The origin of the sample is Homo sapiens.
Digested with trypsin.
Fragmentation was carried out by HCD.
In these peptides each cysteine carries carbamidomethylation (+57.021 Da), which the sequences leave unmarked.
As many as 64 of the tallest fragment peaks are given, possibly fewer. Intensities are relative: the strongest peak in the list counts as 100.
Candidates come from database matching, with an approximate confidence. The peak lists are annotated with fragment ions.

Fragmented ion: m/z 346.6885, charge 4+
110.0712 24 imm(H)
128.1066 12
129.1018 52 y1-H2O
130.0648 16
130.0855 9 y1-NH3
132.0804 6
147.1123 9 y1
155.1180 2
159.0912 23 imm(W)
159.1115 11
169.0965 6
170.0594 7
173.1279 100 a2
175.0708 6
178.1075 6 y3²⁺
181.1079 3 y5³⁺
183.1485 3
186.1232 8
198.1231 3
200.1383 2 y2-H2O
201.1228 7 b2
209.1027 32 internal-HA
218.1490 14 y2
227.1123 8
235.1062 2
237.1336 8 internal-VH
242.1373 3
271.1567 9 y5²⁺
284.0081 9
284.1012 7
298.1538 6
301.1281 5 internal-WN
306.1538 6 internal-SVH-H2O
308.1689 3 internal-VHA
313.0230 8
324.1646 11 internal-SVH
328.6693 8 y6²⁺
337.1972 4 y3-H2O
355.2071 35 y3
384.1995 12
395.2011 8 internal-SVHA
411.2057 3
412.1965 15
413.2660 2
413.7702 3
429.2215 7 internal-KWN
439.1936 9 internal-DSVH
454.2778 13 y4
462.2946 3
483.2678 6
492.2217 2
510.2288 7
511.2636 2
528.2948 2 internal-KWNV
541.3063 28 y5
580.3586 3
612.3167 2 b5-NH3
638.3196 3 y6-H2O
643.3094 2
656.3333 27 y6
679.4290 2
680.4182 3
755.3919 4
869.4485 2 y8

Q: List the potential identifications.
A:
- SIKWNVDSVHAK (very strong, 99%)